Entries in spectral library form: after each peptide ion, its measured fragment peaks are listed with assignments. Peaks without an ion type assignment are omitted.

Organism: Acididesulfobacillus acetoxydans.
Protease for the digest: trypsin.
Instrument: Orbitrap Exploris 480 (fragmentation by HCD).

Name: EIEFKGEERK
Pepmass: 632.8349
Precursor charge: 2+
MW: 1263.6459
Mz 129.103 | int 551 | ann y1-H2O
Mz 215.139 | int 495 | ann a2
Mz 243.135 | int 319 | ann b2
Mz 372.181 | int 192 | ann b3
Mz 559.772 | int 225 | ann b9 2+
Mz 618.323 | int 733 | ann y5
Mz 623.828 | int 999 | ann parent-H2O 2+
Mz 624.321 | int 485 | ann parent-NH3 2+
Mz 746.413 | int 289 | ann y6
Mz 893.483 | int 258 | ann y7
Mz 1022.520 | int 301 | ann y8
//
Confidence in the match: very strong

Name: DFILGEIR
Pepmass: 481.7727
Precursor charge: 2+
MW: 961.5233
Mz 120.082 | int 95 | ann imm F
Mz 143.119 | int 176 | ann internal LG-CO
Mz 158.095 | int 21 | ann y1-NH3
Mz 171.114 | int 78 | ann internal LG
Mz 175.120 | int 112 | ann y1
Mz 199.182 | int 52 | ann internal IL-CO
Mz 227.178 | int 21 | ann internal IL
Mz 235.109 | int 710 | ann a2
Mz 263.104 | int 531 | ann b2
Mz 271.179 | int 37 | ann y2-NH3
Mz 288.204 | int 228 | ann y2
Mz 300.156 | int 30 | ann internal LGE
Mz 376.189 | int 103 | ann b3
Mz 417.249 | int 86 | ann y3
Mz 474.269 | int 629 | ann y4
Mz 587.354 | int 999 | ann y5
Mz 700.439 | int 513 | ann y6
//
Confidence in the match: very strong

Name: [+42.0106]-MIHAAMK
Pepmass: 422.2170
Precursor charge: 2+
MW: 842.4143
Mz 104.053 | int 602 | ann imm M
Mz 110.072 | int 871 | ann imm H
Mz 129.103 | int 999 | ann y1-H2O
Mz 130.087 | int 579 | ann y1-NH3
Mz 146.064 | int 474 | ann a1
Mz 147.114 | int 652 | ann y1
Mz 174.059 | int 227 | ann b1
Mz 209.105 | int 324 | ann internal HA
Mz 278.154 | int 201 | ann y2
Mz 279.148 | int 665 | ann y5 2+
Mz 280.142 | int 266 | ann internal HAA
Mz 335.690 | int 490 | ann y6 2+
Mz 349.191 | int 285 | ann y3
Mz 411.181 | int 192 | ann internal HAAM
Mz 420.230 | int 756 | ann y4
Mz 424.203 | int 402 | ann b3
Mz 495.241 | int 641 | ann b4
Mz 557.286 | int 997 | ann y5
Mz 566.278 | int 945 | ann b5
Mz 670.374 | int 626 | ann y6
//
Confidence in the match: very strong

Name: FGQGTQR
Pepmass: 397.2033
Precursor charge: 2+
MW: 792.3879
Mz 101.072 | int 185 | ann imm Q
Mz 112.088 | int 80 | ann imm R-NH3
Mz 120.081 | int 999 | ann imm F
Mz 175.120 | int 277 | ann y1
Mz 177.103 | int 113 | ann a2
Mz 205.098 | int 138 | ann b2
Mz 286.154 | int 142 | ann y2-NH3
Mz 295.158 | int 61 | ann y5 2+
Mz 461.248 | int 359 | ann y4
Mz 572.285 | int 120 | ann y5-NH3
Mz 589.303 | int 222 | ann y5
Mz 629.300 | int 195 | ann y6-NH3
Mz 646.331 | int 648 | ann y6
//
Confidence in the match: very strong